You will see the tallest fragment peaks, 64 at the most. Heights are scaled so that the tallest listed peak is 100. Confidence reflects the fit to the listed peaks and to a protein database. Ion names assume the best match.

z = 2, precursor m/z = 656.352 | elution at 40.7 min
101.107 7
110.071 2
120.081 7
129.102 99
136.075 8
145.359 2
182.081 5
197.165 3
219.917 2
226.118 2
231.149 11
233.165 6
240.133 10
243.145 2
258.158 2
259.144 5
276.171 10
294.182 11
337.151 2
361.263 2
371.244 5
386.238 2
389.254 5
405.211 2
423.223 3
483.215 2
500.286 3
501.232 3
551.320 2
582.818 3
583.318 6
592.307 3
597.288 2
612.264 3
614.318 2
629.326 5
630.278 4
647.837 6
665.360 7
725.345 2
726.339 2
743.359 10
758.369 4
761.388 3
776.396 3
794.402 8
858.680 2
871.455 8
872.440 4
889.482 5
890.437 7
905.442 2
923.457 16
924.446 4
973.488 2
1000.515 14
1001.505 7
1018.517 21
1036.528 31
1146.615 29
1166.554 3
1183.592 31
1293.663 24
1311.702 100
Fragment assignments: {"y2": 294.182, "y3": 423.223, "y4": 551.320, "y5": 665.360, "y6": 794.402, "y7": 923.457, "y8": 1036.528, "y9": 1183.592, "y9²⁺": 592.307, "b2": 276.171, "b3": 389.254, "b6": 761.388, "b7": 889.482, "b8": 1018.517, "b9": 1146.615, "y3-H2O": 405.211, "y6-H2O": 776.396, "y7-H2O": 905.442, "y9-NH3": 1166.554, "b2-H2O": 258.158, "b2-NH3": 259.144, "b3-H2O": 371.244, "b4-H2O": 500.286, "b5-H2O": 629.326, "b6-H2O": 743.359, "b7-H2O": 871.455, "b7-NH3": 872.440, "b8-H2O": 1000.515, "b8-NH3": 1001.505, "a1": 101.107, "a3": 361.263, "p-NH3²⁺": 647.837, "p": 1311.702, "internal NK": 243.145, "internal KEK": 386.238, "internal EENK": 501.232, "Imm-F": 120.081}
Possible identities:
1. KFIEENKEKF | 99%
Modified residues: none | Formula: C61H94N14O18 | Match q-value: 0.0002 | Species: Homo sapiens | Observed mass: 1310.689 Da | Residues whose order the peaks leave open: none

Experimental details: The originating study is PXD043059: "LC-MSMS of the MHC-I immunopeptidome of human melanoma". The material is from Homo sapiens. Note that the peptides were measured with no protease digestion. What were the spectra measured on? orbitrap.